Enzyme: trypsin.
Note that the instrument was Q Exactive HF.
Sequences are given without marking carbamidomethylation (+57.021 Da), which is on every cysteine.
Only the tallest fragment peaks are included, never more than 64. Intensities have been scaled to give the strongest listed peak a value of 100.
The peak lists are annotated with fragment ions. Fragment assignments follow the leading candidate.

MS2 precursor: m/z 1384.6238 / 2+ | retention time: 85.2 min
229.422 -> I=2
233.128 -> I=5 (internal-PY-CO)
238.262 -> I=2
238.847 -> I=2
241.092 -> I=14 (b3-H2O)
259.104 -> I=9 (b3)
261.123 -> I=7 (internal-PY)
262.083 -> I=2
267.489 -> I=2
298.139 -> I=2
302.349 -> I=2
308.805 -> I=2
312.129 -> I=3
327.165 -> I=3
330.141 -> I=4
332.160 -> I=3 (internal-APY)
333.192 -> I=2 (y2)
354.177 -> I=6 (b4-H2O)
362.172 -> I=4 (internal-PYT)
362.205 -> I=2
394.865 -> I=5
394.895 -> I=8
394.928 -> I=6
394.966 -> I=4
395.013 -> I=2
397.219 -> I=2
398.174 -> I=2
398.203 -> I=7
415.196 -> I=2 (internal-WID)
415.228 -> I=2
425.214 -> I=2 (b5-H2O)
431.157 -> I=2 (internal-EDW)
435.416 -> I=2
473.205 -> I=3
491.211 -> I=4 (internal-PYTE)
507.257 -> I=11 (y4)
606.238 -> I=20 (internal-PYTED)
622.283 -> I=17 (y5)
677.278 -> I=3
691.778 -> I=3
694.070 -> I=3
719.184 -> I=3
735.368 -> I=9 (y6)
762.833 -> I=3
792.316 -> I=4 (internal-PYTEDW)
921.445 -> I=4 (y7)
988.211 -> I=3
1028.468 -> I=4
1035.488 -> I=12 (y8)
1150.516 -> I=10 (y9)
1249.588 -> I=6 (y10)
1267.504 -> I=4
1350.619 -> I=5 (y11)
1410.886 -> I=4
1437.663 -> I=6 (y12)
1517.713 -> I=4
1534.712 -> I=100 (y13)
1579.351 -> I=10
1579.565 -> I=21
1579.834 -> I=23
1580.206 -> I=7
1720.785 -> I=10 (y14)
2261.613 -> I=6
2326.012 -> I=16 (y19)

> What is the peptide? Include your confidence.
GNSIAPYTEDWPSTVDNWIDSSWK (confidence 99%)